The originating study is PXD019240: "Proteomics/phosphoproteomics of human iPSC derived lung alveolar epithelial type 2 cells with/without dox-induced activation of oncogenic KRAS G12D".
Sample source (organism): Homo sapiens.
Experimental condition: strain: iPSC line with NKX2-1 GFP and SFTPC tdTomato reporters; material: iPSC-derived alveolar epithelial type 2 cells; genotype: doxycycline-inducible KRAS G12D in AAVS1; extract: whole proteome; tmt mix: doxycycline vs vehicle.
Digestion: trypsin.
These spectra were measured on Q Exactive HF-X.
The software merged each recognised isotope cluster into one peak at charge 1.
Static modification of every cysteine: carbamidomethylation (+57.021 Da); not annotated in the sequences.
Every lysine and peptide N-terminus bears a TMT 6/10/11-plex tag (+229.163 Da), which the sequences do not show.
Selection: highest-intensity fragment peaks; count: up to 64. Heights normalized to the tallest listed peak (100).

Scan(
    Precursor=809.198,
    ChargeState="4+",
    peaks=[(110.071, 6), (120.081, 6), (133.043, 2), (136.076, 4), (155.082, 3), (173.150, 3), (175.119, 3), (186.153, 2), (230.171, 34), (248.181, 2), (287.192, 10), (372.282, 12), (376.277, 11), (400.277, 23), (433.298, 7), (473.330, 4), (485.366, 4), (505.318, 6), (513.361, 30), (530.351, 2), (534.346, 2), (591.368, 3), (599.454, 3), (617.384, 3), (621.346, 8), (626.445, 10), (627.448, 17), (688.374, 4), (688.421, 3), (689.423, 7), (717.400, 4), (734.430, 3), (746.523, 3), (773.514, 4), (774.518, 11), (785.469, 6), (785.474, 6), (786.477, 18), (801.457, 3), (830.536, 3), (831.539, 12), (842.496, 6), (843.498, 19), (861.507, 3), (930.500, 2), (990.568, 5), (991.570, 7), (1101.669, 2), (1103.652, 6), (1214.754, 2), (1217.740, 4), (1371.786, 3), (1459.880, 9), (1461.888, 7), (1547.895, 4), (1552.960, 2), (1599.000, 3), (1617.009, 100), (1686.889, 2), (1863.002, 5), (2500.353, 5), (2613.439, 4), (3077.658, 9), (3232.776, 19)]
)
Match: YLDIPKMLDAEDIVNTARPDEK (very likely, 90%)
Mods: only the fixed ones | Elemental formula: C135[13C]12H240N31[15N]3O44S | Monoisotopic mass: 3232.7622 Da | Matched intensity: 18% | From protein: Alpha-actinin-4 (ACTN4, O43707)
Ions assigned: 376.277 -> y1 | 505.318 -> y2 | 717.400 -> y4 | 1371.786 -> y10 | 1686.889 -> y13 | 2500.353 -> y18 | 2613.439 -> y19 | 621.346 -> b3 | 734.430 -> b4 | 1547.895 -> b9 | 1863.002 -> b12 | 801.457 -> b10-NH3^2 | 136.076 -> immonium Y | 230.171 -> whole tag